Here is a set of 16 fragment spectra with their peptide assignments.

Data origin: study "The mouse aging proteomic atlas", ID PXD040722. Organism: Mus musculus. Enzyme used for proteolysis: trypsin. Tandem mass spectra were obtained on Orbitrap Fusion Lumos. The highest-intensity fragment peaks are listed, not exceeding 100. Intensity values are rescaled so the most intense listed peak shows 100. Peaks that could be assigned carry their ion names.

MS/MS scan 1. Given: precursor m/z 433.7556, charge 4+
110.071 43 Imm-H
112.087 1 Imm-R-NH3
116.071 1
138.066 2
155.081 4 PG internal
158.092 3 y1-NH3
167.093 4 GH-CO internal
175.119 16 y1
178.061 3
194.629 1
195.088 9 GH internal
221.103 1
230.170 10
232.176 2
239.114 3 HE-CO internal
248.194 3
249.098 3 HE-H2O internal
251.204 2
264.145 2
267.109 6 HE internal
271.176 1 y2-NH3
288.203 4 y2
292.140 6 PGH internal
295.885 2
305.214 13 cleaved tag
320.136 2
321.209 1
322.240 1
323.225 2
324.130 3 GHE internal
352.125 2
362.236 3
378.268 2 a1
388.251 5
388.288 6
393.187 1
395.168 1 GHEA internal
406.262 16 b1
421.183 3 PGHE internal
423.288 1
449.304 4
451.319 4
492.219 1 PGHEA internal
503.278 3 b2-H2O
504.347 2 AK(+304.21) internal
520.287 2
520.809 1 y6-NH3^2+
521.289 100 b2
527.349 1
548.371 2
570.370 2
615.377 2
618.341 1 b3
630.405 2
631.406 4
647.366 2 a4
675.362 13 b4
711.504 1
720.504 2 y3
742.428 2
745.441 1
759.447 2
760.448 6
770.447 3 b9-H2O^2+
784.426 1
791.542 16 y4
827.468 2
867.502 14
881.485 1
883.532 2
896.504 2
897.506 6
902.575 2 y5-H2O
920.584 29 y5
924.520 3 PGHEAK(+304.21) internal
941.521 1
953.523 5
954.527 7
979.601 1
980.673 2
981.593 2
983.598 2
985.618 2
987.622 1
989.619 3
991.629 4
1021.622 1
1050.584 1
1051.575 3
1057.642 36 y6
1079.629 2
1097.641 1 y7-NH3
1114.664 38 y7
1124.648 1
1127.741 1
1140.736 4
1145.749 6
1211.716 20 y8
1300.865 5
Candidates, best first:
  (+304.21)-TDPGHEAK(+304.21)IR (prob. 99%)
Backbone bonds with an ion: 9 of 9
Precursor neutral mass: 1730.993 Da
Order taken from the database: none

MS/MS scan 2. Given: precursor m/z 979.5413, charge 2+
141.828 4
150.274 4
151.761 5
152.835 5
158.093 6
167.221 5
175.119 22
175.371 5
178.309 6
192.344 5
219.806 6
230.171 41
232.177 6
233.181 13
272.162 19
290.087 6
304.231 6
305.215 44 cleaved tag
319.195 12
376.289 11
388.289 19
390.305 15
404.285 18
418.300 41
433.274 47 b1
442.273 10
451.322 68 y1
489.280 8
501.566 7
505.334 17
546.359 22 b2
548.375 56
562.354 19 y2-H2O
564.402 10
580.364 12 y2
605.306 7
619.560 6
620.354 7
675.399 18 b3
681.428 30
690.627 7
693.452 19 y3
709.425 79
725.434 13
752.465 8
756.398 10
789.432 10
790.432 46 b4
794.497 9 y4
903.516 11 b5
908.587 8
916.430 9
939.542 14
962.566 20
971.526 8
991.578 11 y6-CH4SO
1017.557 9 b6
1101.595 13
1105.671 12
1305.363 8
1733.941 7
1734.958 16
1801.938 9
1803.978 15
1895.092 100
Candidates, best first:
  (+304.21)-QIEDLNM(+15.99)TLEK(+304.21) (prob. 99%)
Backbone bonds with an ion: 10 of 10
Precursor neutral mass: 1957.068 Da
Order taken from the database: none

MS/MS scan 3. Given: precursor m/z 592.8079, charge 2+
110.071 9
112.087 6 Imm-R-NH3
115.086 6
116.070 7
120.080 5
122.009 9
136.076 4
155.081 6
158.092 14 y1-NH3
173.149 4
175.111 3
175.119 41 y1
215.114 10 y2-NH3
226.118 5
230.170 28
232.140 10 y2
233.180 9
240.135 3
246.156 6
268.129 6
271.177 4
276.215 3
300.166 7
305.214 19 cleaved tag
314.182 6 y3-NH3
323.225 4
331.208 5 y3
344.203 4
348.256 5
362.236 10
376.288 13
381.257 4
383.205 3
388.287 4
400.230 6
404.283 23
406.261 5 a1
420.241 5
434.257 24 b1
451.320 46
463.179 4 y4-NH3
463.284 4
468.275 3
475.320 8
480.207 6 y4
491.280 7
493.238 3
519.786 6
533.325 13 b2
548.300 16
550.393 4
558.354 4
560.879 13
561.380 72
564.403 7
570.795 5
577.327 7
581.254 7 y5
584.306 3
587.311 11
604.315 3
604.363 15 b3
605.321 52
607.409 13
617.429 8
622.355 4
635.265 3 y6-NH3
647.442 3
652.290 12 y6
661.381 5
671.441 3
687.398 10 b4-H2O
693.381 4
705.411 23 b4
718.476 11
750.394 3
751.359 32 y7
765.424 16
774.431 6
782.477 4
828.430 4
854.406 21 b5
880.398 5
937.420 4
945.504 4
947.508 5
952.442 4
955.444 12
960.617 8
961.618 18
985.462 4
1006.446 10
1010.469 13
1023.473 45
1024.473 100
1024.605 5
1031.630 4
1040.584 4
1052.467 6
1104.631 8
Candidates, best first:
  [+304.2071]-EVATC[+45.9877]VGR (prob. 90%)
Precursor neutral mass: 1183.601 Da

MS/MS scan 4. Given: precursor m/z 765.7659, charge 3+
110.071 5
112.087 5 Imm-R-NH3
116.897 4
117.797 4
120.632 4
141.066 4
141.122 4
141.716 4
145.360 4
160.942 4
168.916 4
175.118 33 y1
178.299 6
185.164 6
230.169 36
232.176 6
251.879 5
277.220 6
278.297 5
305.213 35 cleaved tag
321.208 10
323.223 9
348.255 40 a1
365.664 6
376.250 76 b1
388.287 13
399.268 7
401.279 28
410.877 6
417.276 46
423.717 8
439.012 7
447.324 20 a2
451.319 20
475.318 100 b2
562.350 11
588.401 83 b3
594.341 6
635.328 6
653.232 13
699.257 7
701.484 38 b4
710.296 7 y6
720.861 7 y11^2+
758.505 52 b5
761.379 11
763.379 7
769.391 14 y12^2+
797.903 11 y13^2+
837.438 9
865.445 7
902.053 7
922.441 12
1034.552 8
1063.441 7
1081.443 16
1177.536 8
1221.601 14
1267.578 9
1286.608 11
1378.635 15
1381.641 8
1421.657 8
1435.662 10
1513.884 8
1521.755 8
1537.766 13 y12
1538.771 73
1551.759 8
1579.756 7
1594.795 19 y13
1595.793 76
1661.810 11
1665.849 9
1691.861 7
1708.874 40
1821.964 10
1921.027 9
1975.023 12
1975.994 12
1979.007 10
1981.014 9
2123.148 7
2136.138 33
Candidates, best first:
  [+304.2071]-AVILGPPGSGK[+304.2071]GTVC[+45.9877]ER (prob. 90%)
Precursor neutral mass: 2294.276 Da

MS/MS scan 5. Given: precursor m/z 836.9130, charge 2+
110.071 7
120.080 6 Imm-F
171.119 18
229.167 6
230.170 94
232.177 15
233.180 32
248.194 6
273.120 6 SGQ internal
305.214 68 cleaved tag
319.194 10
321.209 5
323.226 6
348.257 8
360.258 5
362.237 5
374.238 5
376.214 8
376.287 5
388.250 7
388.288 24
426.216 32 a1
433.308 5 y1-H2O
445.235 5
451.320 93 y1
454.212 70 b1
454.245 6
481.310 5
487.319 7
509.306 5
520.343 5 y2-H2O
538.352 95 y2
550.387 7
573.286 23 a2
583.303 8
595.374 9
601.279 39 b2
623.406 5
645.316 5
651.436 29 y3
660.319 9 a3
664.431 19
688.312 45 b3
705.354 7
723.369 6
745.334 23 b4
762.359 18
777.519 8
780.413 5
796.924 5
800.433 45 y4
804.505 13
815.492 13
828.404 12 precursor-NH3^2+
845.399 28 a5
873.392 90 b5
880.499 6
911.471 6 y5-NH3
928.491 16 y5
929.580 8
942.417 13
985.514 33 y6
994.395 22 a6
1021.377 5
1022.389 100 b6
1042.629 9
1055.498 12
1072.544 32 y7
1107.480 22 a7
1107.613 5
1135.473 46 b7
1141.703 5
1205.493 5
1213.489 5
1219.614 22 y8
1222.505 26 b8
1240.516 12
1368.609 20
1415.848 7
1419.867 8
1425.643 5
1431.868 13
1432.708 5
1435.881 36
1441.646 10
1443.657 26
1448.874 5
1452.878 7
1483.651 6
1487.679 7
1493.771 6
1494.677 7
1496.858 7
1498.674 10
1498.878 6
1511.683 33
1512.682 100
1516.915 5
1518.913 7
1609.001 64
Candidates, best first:
  [+304.2071]-C[+45.9877]FSGQC[+45.9877]ISK[+304.2071] (prob. 90%)
Precursor neutral mass: 1671.811 Da

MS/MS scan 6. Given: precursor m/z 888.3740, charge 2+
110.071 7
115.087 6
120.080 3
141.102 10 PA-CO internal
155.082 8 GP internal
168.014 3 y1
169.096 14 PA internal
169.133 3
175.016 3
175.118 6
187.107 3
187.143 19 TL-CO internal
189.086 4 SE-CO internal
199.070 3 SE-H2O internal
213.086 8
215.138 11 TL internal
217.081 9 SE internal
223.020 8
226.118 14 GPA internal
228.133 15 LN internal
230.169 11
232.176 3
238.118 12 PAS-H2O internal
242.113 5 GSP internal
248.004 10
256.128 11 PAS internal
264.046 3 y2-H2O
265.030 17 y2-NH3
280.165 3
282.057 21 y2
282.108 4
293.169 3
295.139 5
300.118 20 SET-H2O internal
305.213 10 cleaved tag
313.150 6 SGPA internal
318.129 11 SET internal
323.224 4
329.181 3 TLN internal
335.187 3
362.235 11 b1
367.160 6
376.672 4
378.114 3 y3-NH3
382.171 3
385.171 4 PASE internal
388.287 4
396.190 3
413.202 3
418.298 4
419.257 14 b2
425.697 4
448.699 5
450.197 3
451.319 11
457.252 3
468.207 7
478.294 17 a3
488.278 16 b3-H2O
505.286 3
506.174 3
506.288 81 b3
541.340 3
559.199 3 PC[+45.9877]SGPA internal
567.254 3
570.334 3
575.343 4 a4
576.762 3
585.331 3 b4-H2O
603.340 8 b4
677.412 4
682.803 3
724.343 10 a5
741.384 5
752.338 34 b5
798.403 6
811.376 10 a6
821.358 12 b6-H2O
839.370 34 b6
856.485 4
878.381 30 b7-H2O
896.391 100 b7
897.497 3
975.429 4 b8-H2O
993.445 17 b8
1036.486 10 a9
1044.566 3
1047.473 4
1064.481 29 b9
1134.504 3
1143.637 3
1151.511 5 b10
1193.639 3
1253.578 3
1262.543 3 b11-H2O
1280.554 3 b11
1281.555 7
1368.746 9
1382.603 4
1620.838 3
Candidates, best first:
  [+304.2071]-GGSPC[+45.9877]SGPASETLNC[+45.9877] (prob. 90%)
Precursor neutral mass: 1774.733 Da

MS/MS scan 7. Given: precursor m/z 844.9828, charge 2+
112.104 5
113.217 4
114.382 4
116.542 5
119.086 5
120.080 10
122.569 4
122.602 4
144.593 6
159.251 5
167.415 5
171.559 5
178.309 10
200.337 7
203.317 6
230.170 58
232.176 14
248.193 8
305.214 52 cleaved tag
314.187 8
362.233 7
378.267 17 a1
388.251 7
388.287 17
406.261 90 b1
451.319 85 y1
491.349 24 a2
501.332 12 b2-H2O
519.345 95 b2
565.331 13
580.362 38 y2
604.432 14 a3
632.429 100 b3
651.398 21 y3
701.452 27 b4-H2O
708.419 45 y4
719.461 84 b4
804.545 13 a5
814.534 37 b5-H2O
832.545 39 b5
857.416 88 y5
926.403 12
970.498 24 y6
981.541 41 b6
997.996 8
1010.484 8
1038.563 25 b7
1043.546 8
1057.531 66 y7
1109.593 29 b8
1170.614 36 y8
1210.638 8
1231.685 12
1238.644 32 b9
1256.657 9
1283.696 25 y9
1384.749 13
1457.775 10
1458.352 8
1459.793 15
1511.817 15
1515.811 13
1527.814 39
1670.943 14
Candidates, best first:
  [+304.2071]-TLLSLC[+45.9877]GAEK[+304.2071] (prob. 90%)
Precursor neutral mass: 1687.951 Da

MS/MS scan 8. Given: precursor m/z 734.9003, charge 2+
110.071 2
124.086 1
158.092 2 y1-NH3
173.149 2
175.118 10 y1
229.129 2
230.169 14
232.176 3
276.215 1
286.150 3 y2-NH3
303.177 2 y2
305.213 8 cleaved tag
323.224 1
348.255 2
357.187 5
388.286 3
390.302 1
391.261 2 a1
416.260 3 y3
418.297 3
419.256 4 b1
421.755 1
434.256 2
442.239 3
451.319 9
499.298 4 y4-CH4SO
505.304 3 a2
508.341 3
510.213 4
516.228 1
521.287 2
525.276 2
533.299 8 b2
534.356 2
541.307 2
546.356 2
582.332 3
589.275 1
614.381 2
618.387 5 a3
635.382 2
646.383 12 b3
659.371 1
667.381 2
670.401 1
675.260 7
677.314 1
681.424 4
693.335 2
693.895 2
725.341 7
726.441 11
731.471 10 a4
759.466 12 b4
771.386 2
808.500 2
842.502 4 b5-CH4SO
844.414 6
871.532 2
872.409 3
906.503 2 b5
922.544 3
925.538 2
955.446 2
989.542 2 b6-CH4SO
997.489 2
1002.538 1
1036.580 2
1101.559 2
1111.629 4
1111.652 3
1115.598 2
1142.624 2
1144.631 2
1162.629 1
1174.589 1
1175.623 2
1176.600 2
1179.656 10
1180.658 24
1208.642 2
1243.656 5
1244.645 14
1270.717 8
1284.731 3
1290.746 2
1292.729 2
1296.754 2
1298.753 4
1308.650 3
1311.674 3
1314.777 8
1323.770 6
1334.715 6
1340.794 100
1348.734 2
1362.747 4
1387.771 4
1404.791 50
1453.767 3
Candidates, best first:
  (+304.21)-NNLIM(+15.99)M(+15.99)LQR (prob. 90%)
Backbone bonds with an ion: 8 of 8
Precursor neutral mass: 1467.786 Da
Order taken from the database: none

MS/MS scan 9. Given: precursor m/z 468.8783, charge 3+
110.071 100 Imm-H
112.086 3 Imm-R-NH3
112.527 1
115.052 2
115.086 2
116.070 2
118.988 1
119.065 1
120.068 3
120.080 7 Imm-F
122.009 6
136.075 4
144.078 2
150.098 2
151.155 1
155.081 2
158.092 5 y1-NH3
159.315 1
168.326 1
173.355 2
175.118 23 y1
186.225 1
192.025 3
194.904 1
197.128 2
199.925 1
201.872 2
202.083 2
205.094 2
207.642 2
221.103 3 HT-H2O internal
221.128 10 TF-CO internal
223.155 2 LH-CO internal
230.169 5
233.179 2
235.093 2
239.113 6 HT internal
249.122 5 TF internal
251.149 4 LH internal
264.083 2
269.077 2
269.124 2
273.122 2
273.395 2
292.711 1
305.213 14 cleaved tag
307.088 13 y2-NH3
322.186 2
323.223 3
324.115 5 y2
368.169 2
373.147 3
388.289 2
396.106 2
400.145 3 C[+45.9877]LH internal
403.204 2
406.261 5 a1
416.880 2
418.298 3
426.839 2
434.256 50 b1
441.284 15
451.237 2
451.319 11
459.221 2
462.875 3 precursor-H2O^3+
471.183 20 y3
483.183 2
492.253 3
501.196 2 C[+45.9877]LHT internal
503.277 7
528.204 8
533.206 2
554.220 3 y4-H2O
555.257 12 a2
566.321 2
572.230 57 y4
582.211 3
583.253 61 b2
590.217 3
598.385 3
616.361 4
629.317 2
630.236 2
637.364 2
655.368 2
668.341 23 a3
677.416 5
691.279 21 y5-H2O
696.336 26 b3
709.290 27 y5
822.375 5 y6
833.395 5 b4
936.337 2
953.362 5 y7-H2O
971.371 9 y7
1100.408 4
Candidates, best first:
  [+304.2071]-EC[+45.9877]LHTFC[+45.9877]R (prob. 90%)
Precursor neutral mass: 1403.613 Da

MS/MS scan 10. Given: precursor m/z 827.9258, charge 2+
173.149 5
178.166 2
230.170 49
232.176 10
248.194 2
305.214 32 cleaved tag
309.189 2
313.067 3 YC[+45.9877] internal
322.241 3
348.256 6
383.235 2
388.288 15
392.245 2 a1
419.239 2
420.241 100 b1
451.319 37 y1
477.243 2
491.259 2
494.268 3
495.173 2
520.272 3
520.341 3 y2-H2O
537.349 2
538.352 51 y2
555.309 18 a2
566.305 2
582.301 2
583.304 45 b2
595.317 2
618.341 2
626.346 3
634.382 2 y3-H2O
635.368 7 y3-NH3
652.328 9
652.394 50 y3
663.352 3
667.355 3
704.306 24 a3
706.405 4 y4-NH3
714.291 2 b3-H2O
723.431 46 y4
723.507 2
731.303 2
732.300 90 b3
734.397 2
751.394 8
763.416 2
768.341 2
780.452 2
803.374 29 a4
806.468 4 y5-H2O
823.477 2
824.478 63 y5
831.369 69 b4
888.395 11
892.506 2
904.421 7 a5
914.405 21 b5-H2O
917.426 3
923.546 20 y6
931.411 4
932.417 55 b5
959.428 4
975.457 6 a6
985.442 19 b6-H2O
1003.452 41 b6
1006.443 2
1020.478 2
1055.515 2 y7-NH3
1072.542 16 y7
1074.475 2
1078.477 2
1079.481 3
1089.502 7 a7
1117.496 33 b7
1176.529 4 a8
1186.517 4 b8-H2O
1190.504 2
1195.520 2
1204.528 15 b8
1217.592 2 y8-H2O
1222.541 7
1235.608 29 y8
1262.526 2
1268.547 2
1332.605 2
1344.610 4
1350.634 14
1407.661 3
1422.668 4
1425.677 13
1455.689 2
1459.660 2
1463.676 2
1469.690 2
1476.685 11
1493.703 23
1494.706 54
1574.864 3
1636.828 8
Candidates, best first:
  [+304.2071]-DYC[+45.9877]VTANSK[+304.2071] (prob. 90%)
Precursor neutral mass: 1653.837 Da

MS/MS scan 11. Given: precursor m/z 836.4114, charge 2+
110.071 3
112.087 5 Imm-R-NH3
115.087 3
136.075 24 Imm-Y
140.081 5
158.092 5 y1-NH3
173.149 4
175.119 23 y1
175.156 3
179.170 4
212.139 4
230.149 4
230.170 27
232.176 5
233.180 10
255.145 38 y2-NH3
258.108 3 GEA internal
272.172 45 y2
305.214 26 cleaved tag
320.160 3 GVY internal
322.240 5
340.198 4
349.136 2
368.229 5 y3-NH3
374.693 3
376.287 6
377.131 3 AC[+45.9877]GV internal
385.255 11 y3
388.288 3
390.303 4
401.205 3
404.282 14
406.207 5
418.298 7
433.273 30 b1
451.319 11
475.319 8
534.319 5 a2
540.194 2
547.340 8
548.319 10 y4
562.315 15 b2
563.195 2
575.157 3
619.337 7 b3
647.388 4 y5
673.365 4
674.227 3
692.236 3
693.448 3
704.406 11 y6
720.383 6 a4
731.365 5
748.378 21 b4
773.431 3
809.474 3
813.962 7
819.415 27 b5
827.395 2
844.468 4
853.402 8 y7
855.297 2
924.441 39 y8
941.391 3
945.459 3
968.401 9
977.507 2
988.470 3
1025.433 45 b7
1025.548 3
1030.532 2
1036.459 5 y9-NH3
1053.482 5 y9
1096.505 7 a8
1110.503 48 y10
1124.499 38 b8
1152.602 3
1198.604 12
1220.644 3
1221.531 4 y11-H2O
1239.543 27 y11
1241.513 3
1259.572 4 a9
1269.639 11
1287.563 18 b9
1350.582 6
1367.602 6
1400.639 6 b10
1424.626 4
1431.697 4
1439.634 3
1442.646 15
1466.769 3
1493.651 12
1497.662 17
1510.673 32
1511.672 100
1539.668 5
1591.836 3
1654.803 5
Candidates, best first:
  [+304.2071]-QEGEAC[+45.9877]GVYIPR (prob. 90%)
Precursor neutral mass: 1670.808 Da

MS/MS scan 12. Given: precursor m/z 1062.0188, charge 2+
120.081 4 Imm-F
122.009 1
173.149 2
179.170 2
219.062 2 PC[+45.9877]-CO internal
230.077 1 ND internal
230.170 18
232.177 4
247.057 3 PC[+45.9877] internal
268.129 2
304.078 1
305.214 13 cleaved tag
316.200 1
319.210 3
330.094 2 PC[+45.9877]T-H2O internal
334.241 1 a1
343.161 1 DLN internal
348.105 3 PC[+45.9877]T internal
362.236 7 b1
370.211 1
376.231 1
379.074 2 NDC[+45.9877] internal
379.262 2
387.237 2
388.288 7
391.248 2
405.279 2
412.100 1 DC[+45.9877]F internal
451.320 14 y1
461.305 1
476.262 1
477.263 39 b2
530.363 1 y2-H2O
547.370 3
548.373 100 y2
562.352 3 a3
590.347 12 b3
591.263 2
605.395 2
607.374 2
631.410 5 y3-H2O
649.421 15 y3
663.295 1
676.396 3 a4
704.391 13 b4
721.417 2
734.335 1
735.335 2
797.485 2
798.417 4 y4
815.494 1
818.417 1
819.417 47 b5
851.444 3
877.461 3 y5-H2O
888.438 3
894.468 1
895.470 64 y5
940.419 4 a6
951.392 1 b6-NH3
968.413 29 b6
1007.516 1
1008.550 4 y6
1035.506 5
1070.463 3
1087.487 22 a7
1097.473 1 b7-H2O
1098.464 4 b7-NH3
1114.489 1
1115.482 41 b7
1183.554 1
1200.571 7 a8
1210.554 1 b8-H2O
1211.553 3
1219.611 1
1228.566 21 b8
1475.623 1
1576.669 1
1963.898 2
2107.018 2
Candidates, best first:
  [+304.2071]-GDLNDC[+45.9877]FIPC[+45.9877]TPK[+304.2071] (prob. 90%)
Precursor neutral mass: 2122.023 Da

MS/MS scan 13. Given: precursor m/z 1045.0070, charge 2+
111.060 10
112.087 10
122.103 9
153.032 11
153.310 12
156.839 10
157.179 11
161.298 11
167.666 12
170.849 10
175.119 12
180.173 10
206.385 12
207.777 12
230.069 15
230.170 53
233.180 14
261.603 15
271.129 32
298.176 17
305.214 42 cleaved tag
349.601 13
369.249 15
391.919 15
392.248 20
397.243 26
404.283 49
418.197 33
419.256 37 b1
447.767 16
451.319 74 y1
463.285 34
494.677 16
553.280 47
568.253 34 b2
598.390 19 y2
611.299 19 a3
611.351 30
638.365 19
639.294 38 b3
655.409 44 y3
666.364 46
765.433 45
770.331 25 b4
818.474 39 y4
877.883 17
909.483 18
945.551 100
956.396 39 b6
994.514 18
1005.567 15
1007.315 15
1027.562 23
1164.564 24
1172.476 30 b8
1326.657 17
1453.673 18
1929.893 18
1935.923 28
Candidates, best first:
  [+304.2071]-NC[+45.9877]AMADESVYGFK[+304.2071] (prob. 90%)
Precursor neutral mass: 2087.999 Da

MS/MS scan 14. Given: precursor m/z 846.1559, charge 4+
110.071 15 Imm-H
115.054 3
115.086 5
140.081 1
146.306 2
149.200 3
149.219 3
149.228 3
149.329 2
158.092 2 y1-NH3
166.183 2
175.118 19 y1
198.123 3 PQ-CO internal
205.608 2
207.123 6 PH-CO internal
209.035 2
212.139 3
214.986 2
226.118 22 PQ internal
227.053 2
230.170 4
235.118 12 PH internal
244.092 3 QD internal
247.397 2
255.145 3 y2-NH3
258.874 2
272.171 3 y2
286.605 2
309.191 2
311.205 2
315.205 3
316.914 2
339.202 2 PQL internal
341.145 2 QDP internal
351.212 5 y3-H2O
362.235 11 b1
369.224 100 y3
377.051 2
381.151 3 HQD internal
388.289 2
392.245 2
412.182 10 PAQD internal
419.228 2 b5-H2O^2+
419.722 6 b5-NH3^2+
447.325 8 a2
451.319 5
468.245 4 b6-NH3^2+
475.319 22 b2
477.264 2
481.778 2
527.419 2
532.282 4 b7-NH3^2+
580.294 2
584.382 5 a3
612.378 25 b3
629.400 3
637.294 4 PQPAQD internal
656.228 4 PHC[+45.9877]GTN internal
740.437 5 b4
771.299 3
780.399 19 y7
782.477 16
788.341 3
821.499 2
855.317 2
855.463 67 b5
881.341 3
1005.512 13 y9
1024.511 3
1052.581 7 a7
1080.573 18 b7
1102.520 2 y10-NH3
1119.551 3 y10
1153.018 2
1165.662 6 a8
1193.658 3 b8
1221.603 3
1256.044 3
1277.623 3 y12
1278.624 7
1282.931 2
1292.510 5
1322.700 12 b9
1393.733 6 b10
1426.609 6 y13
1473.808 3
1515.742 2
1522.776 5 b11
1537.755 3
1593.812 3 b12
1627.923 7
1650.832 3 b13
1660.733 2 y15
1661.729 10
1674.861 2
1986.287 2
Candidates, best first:
  [+304.2071]-GIHQDPQLEAEAGAPHC[+45.9877]GTNPQPAQDPPR (prob. 90%)
Precursor neutral mass: 3380.594 Da

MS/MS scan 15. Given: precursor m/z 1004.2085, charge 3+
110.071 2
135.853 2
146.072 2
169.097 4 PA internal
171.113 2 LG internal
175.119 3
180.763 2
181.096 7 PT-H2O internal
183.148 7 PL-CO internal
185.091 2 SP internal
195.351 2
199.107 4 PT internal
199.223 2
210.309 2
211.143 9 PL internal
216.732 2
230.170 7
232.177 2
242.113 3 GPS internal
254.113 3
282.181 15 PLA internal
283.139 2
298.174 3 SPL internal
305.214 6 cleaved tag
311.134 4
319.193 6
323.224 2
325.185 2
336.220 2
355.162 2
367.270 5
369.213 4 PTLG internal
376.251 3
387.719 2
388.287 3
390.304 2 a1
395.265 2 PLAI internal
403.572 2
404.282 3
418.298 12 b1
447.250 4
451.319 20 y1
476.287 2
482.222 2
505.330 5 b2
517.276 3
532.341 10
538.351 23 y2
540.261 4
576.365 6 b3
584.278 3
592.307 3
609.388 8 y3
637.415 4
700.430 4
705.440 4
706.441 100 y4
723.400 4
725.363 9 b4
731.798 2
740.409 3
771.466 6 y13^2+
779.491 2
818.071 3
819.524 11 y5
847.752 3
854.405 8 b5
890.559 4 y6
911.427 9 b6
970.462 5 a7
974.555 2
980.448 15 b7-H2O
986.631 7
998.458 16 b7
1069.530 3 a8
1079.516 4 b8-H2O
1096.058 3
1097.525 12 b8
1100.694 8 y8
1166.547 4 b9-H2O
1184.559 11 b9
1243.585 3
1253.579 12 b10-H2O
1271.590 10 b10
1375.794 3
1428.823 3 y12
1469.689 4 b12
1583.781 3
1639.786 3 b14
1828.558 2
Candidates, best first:
  [+304.2071]-LSAC[+45.9877]EGSVSSPTLGPSSPLAIPASK[+304.2071] (prob. 90%)
Precursor neutral mass: 3009.604 Da

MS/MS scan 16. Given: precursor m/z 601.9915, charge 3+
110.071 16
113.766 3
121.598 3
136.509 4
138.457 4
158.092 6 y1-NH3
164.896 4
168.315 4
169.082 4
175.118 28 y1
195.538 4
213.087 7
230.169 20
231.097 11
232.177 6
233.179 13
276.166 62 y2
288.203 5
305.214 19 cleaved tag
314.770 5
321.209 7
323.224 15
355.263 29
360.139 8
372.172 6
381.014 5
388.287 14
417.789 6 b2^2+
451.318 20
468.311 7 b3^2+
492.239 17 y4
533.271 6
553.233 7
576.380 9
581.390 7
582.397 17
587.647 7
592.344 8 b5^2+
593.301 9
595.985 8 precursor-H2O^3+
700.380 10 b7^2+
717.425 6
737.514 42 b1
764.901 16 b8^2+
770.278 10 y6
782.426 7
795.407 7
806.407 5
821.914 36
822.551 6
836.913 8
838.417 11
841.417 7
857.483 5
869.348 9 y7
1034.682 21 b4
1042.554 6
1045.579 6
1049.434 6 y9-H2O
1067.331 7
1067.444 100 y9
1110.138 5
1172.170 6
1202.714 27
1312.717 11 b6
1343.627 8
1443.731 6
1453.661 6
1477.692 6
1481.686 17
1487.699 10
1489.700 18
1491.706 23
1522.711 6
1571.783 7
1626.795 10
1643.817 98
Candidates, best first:
  [+304.2071]-K[+304.2071]PTVC[+45.9877]ESETR (prob. 90%)
Precursor neutral mass: 1802.953 Da